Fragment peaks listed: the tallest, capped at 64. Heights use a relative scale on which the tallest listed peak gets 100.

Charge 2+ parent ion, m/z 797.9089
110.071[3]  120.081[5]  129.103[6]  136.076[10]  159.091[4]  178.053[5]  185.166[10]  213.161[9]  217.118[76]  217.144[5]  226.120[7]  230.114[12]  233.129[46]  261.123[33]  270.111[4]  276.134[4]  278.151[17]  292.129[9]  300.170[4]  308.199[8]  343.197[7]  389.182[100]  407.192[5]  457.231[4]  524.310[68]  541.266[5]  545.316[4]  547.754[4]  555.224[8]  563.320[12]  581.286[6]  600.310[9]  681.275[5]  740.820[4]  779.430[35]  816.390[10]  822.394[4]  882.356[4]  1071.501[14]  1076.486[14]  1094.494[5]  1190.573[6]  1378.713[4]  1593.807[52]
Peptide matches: {"TQLWASEPGTPPLPT": 0.85}
Molecular formula: C73H111N17O23; Monoisotopic mass: 1593.8039 Da; Precursor mass error: -0.4 ppm; Share of listed intensity explained: 39%; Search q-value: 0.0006; Precursor neutral mass: 1593.803 Da; Order taken from the database: T1-Q2, W4-A5, S6-E7, P8-T10, P11-L13, P14-T15
Explained peaks:
217.118  y(2)
524.310  y(5)
779.430  y(8)
230.114  b(2)
343.197  b(3)
600.310  b(5)
816.390  b(7)
1071.501  b(10)
1378.713  b(13)
308.199  int. PPL
563.320  int. PGTPPL
159.091  immonium W

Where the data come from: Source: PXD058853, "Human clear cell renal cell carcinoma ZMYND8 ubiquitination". Taxon: Homo sapiens. Experimental condition: strain: HEK293T; material: cell lysate immunoprecipitate; genotype: overexpression of tagged ZMYND8, ubiquitin and SPOP. Proteolysis was carried out with trypsin. Instrument used: LTQ Orbitrap Elite. Peaks come from MaxQuant's processed lists, in which most multiply charged fragments are given as 1+.